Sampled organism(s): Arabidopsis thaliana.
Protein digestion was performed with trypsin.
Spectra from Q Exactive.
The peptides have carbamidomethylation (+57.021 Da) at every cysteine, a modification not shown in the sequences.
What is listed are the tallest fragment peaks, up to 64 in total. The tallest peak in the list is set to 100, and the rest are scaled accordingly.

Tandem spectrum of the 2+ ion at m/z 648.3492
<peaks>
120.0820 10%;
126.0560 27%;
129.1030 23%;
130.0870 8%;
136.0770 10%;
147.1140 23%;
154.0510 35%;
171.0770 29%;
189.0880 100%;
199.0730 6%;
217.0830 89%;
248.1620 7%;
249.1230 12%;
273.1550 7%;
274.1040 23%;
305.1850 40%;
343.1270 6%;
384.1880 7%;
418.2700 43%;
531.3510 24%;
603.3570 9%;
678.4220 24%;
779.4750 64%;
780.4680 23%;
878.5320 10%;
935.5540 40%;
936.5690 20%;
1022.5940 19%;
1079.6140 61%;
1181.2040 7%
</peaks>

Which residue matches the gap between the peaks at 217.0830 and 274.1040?
Subtraction gives 57.0210, which matches the residue mass of glycine (G) (57.0215).

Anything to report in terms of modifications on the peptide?
No, none to report.

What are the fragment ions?
147.1140 [y1 +K], 248.1620 [y2 +T], 305.1850 [y3 +G], 418.2700 [y4 +L], 531.3510 [y5 +L], 678.4220 [y6 +F], 779.4750 [y7 +T], 878.5320 [y8 +V], 935.5540 [y9 +G], 1022.5940 [y10 +S], 1079.6140 [y11 +G], 217.0830 [b2 +SE], 274.1040 [b3 +G], 129.1030 [y1-H2O], 130.0870 [y1-NH3], 199.0730 [b2-H2O], 343.1270 [b4-H2O], 189.0880 [a2], 249.1230 [TF internal], 120.0820 [Imm-F]

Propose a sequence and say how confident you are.
* SEGSGVTFLLGTK 99%

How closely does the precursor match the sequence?
The calculated m/z comes out at 648.3457, for an error of +5.4 ppm.

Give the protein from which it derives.
Uncharacterized protein At5g48480 (At5g48480, Q9LV66), residues 98 to 110; number of other genes with the same peptide: 1.